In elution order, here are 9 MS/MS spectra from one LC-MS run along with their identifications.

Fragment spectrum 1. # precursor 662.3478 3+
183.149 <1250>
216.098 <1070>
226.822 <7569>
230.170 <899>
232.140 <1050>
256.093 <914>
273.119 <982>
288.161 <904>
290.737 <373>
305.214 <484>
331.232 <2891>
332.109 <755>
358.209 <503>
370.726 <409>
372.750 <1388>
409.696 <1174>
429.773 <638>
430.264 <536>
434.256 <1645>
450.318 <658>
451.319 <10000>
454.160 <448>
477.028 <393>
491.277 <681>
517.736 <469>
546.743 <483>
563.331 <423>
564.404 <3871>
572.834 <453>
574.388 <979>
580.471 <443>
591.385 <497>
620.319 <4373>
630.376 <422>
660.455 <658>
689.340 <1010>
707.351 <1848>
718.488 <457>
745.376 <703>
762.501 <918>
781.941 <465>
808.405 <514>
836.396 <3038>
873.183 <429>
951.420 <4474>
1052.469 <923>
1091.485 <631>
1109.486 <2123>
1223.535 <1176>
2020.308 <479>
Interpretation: [TMTpro]-EGESEDTGNTPIK[TMTpro] - 0.99
Ions assigned: y_1 451.319 | y_2 564.404 | y_3(2+) 331.232 | y_4 762.501 | b_1 434.256 | b_2 491.277 | b_3 620.319 | b_4 707.351 | b_5 836.396 | b_6 951.420 | b_7 1052.469 | b_8 1109.486 | b_9 1223.535 | y_4-H2O(2+) 372.750 | y_5-H2O(2+) 429.773 | y_5-NH3(2+) 430.264 | b_4-H2O 689.340 | b_8-H2O 1091.485 | NT internal 216.098 | TGN internal 273.119 | SED internal 332.109 | whole tag 305.214

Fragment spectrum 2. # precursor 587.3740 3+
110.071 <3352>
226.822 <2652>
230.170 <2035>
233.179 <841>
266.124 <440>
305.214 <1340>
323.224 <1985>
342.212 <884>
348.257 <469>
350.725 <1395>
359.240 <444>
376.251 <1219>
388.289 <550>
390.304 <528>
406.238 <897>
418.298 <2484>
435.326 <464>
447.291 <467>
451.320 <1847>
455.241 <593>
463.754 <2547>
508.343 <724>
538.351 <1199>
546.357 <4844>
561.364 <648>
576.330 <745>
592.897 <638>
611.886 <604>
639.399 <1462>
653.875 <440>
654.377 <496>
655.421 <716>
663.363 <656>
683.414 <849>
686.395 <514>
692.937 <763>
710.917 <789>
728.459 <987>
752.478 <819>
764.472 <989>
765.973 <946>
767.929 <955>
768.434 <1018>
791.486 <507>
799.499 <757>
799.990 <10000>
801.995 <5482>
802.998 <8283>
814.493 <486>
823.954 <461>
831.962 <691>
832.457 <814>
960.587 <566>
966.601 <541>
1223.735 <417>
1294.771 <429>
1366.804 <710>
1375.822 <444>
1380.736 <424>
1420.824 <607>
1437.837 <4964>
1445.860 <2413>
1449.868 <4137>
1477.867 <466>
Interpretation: [TMTpro]-AAEK[TMTpro]ITSK[TMTpro] - 0.90
Ions assigned: y_1 451.320 | y_2 538.351 | y_3 639.399 | y_4 752.478 | y_5(2+) 592.897 | y_7(2+) 692.937 | b_1 376.251 | b_2 447.291 | b_3 576.330 | b_5(2+) 561.364 | b_6(2+) 611.886 | a_1 348.257 | whole tag 305.214

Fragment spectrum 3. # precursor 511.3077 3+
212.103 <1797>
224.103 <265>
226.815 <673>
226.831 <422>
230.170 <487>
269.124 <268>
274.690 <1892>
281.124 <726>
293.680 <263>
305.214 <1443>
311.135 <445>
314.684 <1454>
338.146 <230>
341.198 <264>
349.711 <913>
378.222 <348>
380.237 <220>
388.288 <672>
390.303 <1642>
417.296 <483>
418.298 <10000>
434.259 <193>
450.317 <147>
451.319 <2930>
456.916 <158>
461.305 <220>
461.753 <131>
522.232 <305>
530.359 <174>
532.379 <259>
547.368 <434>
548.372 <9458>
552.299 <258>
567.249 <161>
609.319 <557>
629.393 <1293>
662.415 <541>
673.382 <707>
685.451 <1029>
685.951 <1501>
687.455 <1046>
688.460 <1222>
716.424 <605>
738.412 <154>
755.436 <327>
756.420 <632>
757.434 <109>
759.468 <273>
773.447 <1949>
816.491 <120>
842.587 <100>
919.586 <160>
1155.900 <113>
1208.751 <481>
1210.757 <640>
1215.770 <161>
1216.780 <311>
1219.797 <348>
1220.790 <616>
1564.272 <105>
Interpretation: [TMTpro]-IPNSGPNPK[TMTpro] - 0.99
Ions assigned: y_1 451.319 | y_2 548.372 | y_2(2+) 274.690 | y_3 662.415 | y_4 759.468 | y_4(2+) 380.237 | y_5 816.491 | b_1 418.298 | b_3 629.393 | b_4 716.424 | b_5 773.447 | y_2-H2O 530.359 | b_5-H2O 755.436 | b_5-NH3 756.420 | a_1 390.303 | PN internal 212.103 | GPN internal 269.124 | PNSGPN internal 567.249 | whole tag 305.214

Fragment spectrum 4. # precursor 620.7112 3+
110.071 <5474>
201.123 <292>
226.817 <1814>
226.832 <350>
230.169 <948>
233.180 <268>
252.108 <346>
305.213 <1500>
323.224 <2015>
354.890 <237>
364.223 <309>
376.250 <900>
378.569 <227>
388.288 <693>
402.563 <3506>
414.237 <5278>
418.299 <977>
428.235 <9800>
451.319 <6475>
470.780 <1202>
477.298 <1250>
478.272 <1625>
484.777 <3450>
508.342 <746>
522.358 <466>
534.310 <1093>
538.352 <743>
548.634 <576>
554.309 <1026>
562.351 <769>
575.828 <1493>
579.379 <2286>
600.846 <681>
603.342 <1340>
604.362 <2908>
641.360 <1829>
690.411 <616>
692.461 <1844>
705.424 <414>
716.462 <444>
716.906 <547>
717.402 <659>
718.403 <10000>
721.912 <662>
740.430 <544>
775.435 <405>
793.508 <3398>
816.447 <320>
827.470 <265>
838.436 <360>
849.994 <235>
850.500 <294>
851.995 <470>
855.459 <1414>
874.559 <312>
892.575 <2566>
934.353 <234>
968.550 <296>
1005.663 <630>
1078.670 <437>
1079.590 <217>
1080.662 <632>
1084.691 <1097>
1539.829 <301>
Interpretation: [TMTpro]-AIDNHLVTLQK[TMTpro] - 0.99
Ions assigned: y_1 451.319 | y_2 579.379 | y_3 692.461 | y_4 793.508 | y_5 892.575 | y_6 1005.663 | b_1 376.250 | b_3 604.362 | b_4 718.403 | b_5 855.459 | b_5(2+) 428.235 | b_6 968.550 | b_6(2+) 484.777 | b_7(2+) 534.310 | y_2-NH3 562.351 | y_5-H2O 874.559 | b_5-NH3 838.436 | b_8-H2O(2+) 575.828 | a_4 690.411 | a_5 827.470 | VT internal 201.123 | NH internal 252.108 | immonium H 110.071 | whole tag 305.213

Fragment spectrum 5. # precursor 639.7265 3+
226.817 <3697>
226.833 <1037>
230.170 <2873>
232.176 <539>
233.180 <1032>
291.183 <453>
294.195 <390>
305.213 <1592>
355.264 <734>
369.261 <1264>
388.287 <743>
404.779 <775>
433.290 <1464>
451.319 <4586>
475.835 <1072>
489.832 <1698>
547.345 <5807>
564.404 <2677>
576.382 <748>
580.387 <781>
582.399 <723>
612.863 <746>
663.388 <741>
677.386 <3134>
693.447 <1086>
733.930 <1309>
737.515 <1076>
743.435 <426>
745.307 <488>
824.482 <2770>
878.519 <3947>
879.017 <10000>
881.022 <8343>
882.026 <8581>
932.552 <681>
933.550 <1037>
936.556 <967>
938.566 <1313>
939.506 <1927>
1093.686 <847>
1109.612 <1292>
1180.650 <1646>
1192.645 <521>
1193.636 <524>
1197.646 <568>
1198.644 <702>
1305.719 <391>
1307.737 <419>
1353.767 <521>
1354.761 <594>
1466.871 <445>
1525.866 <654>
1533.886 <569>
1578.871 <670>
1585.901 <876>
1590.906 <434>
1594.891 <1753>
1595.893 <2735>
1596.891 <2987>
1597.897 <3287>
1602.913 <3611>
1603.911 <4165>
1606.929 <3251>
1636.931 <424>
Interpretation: [TMTpro]-K[TMTpro]AGIDMELK[TMTpro] - 0.99
Ions assigned: y_1 451.319 | y_2 564.404 | y_3 693.447 | y_4 824.482 | y_5 939.506 | y_7 1109.612 | y_8 1180.650 | b_1 737.515 | b_1(2+) 369.261 | b_2(2+) 404.779 | b_3(2+) 433.290 | b_4(2+) 489.832 | b_5 1093.686 | b_5(2+) 547.345 | b_6(2+) 612.863 | b_7 1353.767 | b_7(2+) 677.386 | b_8(2+) 733.930 | whole tag 305.213 | b_7 isotope 1354.761

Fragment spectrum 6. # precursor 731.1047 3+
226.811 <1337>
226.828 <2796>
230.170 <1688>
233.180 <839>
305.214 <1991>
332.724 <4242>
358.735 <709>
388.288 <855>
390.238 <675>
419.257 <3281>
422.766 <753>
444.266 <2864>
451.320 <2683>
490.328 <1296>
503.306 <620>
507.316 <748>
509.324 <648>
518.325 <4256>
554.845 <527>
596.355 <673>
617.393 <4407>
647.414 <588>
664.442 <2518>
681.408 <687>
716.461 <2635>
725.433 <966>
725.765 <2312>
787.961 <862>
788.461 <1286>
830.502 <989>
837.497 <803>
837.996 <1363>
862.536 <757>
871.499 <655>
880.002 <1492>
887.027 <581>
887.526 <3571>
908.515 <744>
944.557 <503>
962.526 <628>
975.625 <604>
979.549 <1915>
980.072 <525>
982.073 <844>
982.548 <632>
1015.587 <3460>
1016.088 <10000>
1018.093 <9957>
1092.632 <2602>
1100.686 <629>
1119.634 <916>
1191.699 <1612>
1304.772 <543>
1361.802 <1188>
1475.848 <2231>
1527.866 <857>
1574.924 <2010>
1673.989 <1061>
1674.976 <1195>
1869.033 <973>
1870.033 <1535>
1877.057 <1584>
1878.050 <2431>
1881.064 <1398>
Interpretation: [TMTpro]-NVVVNGLVLAEDGRK[TMTpro] - 0.99
Ions assigned: y_1 451.320 | y_3 664.442 | y_3(2+) 332.724 | y_4(2+) 390.238 | y_5 908.515 | y_6 979.549 | y_7 1092.632 | y_8 1191.699 | y_8(2+) 596.355 | y_9 1304.772 | y_10 1361.802 | y_10(2+) 681.408 | y_11 1475.848 | y_12 1574.924 | y_12(2+) 787.961 | y_13 1673.989 | y_13(2+) 837.497 | y_14(2+) 887.027 | b_1 419.257 | b_2 518.325 | b_3 617.393 | b_4 716.461 | b_5 830.502 | b_6 887.526 | b_12 1527.866 | y_3-NH3 647.414 | y_6-NH3 962.526 | a_2 490.328 | p-NH3(3+) 725.433 | whole tag 305.214 | p-NH3(3+) isotope 725.765 | y_12(2+) isotope 788.461 | y_13(2+) isotope 837.996

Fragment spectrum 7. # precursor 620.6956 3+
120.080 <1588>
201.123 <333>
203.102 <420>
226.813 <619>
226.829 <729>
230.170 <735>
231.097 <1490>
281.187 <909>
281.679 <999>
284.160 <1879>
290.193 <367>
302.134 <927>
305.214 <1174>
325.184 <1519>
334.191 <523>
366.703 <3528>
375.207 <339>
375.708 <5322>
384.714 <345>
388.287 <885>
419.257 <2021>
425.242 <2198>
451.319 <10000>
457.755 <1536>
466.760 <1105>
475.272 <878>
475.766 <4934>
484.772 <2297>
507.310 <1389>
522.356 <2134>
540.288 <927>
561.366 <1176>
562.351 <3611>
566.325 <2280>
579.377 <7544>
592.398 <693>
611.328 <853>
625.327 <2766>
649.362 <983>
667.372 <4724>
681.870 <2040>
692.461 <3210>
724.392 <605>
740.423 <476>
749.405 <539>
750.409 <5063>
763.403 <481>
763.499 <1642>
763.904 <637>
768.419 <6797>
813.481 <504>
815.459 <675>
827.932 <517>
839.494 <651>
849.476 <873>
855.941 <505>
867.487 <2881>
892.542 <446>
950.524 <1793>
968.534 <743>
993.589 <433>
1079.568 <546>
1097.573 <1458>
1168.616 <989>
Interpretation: [TMTpro]-NFTTVTEALQK[TMTpro] - 0.99
Ions assigned: y_1 451.319 | y_2 579.377 | y_2(2+) 290.193 | y_3 692.461 | y_4 763.499 | y_5 892.542 | y_6 993.589 | b_1 419.257 | b_2 566.325 | b_3 667.372 | b_4 768.419 | b_5 867.487 | b_6 968.534 | b_7 1097.573 | b_8 1168.616 | y_2-H2O 561.366 | y_2-NH3 562.351 | y_2-NH3(2+) 281.679 | b_3-H2O 649.362 | b_4-H2O 750.409 | b_5-H2O 849.476 | b_6-H2O 950.524 | b_7-H2O 1079.568 | a_4 740.423 | a_5 839.494 | TV internal 201.123 | TT internal 203.102 | TE internal 231.097 | TEA internal 302.134 | immonium F 120.080 | whole tag 305.214

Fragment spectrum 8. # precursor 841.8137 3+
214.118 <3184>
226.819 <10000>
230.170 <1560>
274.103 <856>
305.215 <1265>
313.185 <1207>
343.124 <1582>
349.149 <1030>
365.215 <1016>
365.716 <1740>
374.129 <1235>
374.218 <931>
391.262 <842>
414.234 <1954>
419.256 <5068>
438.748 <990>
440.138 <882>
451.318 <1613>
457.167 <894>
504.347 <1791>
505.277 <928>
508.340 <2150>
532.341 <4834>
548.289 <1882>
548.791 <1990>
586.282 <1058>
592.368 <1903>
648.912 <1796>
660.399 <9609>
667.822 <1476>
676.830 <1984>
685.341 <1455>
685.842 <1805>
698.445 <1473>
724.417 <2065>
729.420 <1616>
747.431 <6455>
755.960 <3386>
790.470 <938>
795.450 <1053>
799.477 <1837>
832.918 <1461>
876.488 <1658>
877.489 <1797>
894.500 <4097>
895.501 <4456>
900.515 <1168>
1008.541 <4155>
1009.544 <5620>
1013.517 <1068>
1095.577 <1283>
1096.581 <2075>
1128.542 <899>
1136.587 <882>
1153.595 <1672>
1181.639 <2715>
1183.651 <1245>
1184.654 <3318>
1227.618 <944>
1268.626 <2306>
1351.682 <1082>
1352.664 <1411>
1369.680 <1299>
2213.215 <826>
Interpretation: [TMTpro]-EGK[TMTpro]LFIVDSMASEGK[TMTpro] - 0.99
Ions assigned: y_1 451.318 | y_2 508.340 | y_4 724.417 | y_5 795.450 | y_7 1013.517 | y_8 1128.542 | y_9 1227.618 | b_5(2+) 592.368 | b_6(2+) 648.912 | b_7(2+) 698.445 | b_8(2+) 755.960 | b_9(2+) 799.477 | b_11(2+) 900.515 | b_13(2+) 1008.541 | b_9-H2O(2+) 790.470 | whole tag 305.215

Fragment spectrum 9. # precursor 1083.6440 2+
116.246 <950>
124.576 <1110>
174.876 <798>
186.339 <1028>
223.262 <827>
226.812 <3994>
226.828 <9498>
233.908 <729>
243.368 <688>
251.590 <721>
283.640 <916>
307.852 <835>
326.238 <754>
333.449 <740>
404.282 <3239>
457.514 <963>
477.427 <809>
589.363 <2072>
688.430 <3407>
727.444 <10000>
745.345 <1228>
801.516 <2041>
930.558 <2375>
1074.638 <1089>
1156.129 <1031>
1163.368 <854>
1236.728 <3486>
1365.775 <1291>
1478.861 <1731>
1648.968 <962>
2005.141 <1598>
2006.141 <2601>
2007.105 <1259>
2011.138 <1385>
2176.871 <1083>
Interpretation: [TMTpro]-VNAVIEPLAIDGPALTIR - 0.90
Ions assigned: y_7 727.444 | y_12 1236.728 | y_13 1365.775 | y_14 1478.861 | y_16 1648.968 | b_1 404.282 | b_3 589.363 | b_4 688.430 | b_5 801.516 | b_6 930.558 | p-H2O(2+) 1074.638

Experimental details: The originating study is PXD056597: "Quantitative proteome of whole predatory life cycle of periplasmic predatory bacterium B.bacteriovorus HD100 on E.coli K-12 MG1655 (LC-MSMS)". Sample origin: Bdellovibrio bacteriovorus HD100. Sample conditions: strain: HD100 and K-12 MG1655; material: cell pellet; genotype: wild type; medium: Ca/HEPES buffer. Protease used: trypsin. Instrument of acquisition: Orbitrap Fusion Lumos.